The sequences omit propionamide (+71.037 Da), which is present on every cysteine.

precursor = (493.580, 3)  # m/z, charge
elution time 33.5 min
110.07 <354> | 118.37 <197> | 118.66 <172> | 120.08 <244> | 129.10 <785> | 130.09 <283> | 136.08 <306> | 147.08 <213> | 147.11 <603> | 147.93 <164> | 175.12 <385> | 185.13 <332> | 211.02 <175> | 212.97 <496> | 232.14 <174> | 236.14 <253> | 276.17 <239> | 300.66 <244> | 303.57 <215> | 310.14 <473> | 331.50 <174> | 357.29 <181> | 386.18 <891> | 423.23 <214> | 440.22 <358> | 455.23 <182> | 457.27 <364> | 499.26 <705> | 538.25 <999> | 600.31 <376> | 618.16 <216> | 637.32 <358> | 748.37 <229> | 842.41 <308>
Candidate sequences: {"RNDITNQVDLM[Dioxidation]K": "good, 90%"}
PTMs: dioxidation on M11
Chemical formula: C59H103N19O23S
Calculated monoisotopic mass: 1477.7195 Da
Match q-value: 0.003
Protein: 2-Hydroxyacid oxidase 2 (HAO2, Q3ZBW2)
Organism: Bos taurus
Measured neutral mass: 1477.718 Da
Marked peaks:
| m/z | ion |
|---|---|
| 538.25 | y4 |
| 386.18 | b3 |
| 129.10 | y1-18 |
| 499.26 | b4 |
| 147.11 | y1 |
| 310.14 | y2 |
| 600.31 | b5 |
| 440.22 | y7(2+) |
| 637.32 | y5 |
| 842.41 | b7 |
| 130.09 | y1-17 |
| 300.66 | b5(2+) |
| 423.23 | y3 |

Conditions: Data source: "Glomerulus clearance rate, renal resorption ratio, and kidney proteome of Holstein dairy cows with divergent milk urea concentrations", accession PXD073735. Organism(s): Bos taurus. Recorded for this sample: strain: German Holstein; material: kidney cortex and medulla; medium: total mixed ration, 15% crude protein. The digesting enzyme was trypsin. Measured on Q Exactive HF.